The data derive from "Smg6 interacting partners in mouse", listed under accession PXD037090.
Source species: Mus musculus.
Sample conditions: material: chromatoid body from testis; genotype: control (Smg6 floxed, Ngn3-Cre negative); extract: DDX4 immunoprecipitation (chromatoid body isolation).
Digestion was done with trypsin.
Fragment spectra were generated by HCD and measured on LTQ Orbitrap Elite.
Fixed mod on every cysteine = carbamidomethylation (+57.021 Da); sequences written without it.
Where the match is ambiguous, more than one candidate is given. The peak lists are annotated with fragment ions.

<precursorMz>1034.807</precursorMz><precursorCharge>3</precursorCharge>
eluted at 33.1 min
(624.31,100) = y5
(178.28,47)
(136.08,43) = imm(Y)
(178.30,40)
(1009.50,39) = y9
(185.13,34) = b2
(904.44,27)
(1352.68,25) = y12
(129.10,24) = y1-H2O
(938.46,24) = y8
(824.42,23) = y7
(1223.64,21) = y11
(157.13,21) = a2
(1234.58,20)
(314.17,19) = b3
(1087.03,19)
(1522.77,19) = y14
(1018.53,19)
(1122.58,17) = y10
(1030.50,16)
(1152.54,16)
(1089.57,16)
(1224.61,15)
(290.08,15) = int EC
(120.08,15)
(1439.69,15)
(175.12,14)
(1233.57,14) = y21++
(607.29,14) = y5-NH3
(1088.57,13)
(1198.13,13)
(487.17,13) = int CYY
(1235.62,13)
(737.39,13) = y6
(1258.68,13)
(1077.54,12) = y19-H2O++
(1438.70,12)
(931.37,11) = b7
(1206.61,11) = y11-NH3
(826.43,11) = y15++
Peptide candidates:
#1 LAECYYMLEDYEGLETLANSLPENHK - 99%
Chemical formula: C136H204N32O47S2; Explained intensity: 60%; Bond coverage: 14 of 25; Organism: Mus musculus; Measured neutral mass: 3101.399 Da